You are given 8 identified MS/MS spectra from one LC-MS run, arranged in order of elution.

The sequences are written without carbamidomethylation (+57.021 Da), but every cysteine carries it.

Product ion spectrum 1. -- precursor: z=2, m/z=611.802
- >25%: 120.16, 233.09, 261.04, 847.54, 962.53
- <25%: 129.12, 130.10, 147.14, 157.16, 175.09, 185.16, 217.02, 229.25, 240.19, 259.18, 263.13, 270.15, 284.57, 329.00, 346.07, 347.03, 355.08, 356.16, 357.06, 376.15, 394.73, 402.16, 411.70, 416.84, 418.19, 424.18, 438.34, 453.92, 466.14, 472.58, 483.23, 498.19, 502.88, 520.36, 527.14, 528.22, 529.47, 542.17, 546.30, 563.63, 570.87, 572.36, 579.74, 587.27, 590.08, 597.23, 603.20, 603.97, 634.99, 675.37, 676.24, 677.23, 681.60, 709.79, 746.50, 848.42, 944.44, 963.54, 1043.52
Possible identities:
  LFDTAEQAAEK | 99%
Modified residues: none | Neutral mass: 1221.589 Da | Order not fixed by the main ion series: L1-F2, A9-E10
Fragment assignments: Imm-F = 120.16 | y1-H2O = 129.12 | y1 = 147.14 | a2 = 233.09 | y2-NH3 = 259.18 | b2 = 261.04 | y3 = 347.03 | b3 = 376.15 | y4 = 418.19 | y8^2 = 424.18 | a5 = 520.36 | y5 = 546.30 | y6 = 675.37 | y6 13C = 676.24 | b6 = 677.23 | y7 = 746.50 | y8 = 847.54 | y8 13C = 848.42 | y9-H2O = 944.44 | y9 = 962.53 | y9 13C = 963.54

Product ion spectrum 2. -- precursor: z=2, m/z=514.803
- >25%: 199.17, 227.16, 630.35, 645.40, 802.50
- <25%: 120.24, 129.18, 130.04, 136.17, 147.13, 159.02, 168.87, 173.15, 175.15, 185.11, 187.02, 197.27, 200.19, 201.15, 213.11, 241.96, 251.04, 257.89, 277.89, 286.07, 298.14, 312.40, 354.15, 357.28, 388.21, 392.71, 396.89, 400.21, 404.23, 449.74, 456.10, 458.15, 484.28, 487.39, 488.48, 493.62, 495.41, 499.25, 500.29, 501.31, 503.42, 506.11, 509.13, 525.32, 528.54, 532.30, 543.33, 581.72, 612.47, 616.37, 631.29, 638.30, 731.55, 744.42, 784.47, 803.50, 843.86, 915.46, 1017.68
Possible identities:
  LLATPESGIK | 98%
Modified residues: none | Neutral mass: 1027.591 Da | Order not fixed by the main ion series: P5-E6, S7-I9
Fragment assignments: y1-H2O = 129.18 | y1 = 147.13 | a2 = 199.17 | b2 = 227.16 | b3 = 298.14 | y4 = 404.23 | y6-H2O = 612.47 | y6 = 630.35 | y6 13C = 631.29 | y7 = 731.55 | y8-H2O = 784.47 | y8 = 802.50 | y8 13C = 803.50 | y9 = 915.46

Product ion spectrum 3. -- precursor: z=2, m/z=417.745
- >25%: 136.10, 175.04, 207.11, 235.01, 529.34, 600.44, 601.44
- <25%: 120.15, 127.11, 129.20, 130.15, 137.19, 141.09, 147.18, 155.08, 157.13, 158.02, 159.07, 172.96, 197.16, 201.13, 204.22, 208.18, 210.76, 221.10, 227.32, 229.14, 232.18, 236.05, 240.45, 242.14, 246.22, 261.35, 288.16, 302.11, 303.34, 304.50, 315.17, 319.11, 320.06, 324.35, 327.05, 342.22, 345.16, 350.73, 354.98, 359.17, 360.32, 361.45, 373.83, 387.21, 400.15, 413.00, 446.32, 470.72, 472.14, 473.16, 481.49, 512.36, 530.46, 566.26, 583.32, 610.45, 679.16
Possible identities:
  AYAGLLAR | 99%
Modified residues: none | Neutral mass: 833.475 Da | Order not fixed by the main ion series: A1-Y2, G4-L5
Fragment assignments: Imm-Y = 136.10 | y1 = 175.04 | a2 = 207.11 | b2 = 235.01 | y2 = 246.22 | b3-H2O = 288.16 | b4-H2O = 345.16 | y3 = 359.17 | y3 13C = 360.32 | y5 = 529.34 | y5 13C = 530.46 | y6-NH3 = 583.32 | y6 = 600.44 | y6 13C = 601.44

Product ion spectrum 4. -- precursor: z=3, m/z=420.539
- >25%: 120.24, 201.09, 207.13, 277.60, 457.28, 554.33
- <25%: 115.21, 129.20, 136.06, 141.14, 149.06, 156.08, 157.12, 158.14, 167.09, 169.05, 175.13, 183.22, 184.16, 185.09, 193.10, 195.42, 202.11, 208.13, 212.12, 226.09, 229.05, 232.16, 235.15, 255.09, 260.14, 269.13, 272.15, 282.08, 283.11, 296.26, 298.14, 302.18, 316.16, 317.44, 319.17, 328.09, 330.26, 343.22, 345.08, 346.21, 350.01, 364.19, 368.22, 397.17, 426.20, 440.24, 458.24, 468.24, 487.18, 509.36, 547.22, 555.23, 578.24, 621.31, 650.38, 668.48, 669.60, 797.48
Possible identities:
  DLSFENPNAPR | 99%
Modified residues: none | Neutral mass: 1258.595 Da | Order not fixed by the main ion series: D1-L2
Fragment assignments: Imm-F = 120.24 | y1-H2O = 157.12 | y1 = 175.13 | a2 = 201.09 | b2 = 229.05 | y2 = 272.15 | y5^2 = 277.60 | b3-H2O = 298.14 | b3 = 316.16 | y3 = 343.22 | y4-NH3 = 440.24 | y4 = 457.28 | y4 13C = 458.24 | y5 = 554.33 | y5 13C = 555.23 | y6 = 668.48 | y6 13C = 669.60 | y7 = 797.48

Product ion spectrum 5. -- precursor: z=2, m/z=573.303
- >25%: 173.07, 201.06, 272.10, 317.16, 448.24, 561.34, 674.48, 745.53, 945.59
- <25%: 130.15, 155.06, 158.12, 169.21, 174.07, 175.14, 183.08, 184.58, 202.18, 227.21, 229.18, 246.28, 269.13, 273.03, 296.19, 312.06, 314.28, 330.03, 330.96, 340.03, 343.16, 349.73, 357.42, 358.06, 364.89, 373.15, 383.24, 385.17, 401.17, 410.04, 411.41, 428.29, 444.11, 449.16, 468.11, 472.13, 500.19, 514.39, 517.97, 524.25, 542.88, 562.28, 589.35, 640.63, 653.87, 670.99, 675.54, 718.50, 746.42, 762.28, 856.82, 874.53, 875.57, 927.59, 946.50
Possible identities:
  AEAEALIMAAR | 99%
Modified residues: none | Neutral mass: 1144.591 Da | Order not fixed by the main ion series: A1-E2
Fragment assignments: y1-NH3 = 158.12 | a2 = 173.07 | y1 = 175.14 | b2-H2O = 183.08 | b2 = 201.06 | y2-NH3 = 229.18 | y2 = 246.28 | b3 = 272.10 | y3 = 317.16 | a4 = 373.15 | b4-H2O = 383.24 | b4 = 401.17 | y4 = 448.24 | y4 13C = 449.16 | b5 = 472.13 | y5 = 561.34 | y5 13C = 562.28 | y6 = 674.48 | y6 13C = 675.54 | y7 = 745.53 | y7 13C = 746.42 | y8 = 874.53 | y8 13C = 875.57 | y9-H2O = 927.59 | y9 = 945.59 | y9 13C = 946.50

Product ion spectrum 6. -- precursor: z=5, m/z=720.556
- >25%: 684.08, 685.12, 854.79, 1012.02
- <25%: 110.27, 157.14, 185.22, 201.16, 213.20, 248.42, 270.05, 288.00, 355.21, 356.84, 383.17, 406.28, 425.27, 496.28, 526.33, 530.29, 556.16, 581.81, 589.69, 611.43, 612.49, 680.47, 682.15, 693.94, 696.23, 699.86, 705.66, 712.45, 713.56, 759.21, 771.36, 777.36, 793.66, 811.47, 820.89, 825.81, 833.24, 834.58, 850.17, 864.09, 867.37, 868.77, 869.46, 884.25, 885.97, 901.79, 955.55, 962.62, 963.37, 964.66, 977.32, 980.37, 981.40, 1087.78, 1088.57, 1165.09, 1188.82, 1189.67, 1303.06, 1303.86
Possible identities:
  LAPGDLFDVFRDEATGETPEHITFEVTDAHLR | 90%
Modified residues: none | Neutral mass: 3597.744 Da | Order not fixed by the main ion series: L1-A2, P3-F7, D8-T18, P19-I22, T23-E25, H30-R32
Fragment assignments: Imm-H = 110.27 | a2 or y1-H2O = 157.14 | b2 = 185.22 | y3^2 = 213.20 | y6^2 = 356.84 | y7^2 = 406.28 | y3 = 425.27 | y4 = 496.28 | y5 = 611.43 | y6 = 712.45 | y6 13C = 713.56 | y7 = 811.47 | y14^2 = 833.24 | y25^3 = 962.62 | y10 = 1188.82 | y10 13C = 1189.67

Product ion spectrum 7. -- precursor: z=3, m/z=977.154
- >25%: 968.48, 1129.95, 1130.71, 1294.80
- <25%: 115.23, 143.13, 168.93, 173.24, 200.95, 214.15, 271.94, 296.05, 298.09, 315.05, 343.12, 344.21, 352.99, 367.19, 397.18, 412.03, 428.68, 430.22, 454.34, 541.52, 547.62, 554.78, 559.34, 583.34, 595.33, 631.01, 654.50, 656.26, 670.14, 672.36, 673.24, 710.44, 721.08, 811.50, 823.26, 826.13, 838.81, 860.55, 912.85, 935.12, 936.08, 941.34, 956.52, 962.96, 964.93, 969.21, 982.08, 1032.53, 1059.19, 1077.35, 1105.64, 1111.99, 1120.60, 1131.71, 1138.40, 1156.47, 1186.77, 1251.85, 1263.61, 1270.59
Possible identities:
  AAAESEIPLISAVGHETDTTLIDFASDR | 90%
Modified residues: none | Neutral mass: 2928.440 Da | Order not fixed by the main ion series: L9-T17, D18-I22, F24-R28
Fragment assignments: a2 = 115.23 | b2 = 143.13 | b3 = 214.15 | y5^2 = 298.09 | b4 = 343.12 | b5 = 430.22 | b6 = 559.34 | y5 = 595.33 | b7 = 672.36 | y6 = 710.44 | y20^3 = 721.08 | b17^2 = 838.81 | y10-H2O or y21-H2O^2 = 1120.60 | y21^2 = 1129.95

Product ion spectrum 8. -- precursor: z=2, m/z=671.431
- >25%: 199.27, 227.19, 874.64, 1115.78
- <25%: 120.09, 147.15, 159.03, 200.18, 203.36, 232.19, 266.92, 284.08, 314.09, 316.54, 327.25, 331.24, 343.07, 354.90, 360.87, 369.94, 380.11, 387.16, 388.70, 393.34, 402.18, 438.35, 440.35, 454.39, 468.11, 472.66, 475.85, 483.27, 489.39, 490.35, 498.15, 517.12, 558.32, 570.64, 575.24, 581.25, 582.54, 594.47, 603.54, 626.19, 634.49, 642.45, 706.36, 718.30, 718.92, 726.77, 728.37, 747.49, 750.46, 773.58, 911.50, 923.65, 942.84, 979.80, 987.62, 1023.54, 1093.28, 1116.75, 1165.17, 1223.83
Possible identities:
  IIGALTGLLIVMK | 99%
Modified residues: none | Neutral mass: 1340.847 Da | Order not fixed by the main ion series: G7-L8, L9-M12
Fragment assignments: y1 = 147.15 | a2 = 199.27 | b2 = 227.19 | b3 = 284.08 | a4 = 327.25 | a5 = 440.35 | b5 = 468.11 | y11^2 = 558.32 | y5 = 603.54 | y7 = 773.58 | y8 = 874.64 | y9 = 987.62 | y11 = 1115.78 | y11 13C = 1116.75

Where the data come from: Species of origin: Methylorubrum extorquens PA1. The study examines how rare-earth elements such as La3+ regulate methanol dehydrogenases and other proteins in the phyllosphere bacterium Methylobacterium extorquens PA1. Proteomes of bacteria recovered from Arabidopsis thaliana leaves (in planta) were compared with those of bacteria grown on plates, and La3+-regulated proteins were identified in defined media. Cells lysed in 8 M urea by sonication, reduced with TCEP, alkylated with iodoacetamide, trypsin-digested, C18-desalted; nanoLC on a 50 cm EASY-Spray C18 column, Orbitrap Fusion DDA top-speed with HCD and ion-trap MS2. Recorded for this sample: strain: PA1; material: bacterial cells. Protease for the digest: trypsin. Acquisition details: instrument Orbitrap Fusion, fragmentation HCD. Low-resolution MS/MS; allow 0.5 m/z on fragment masses.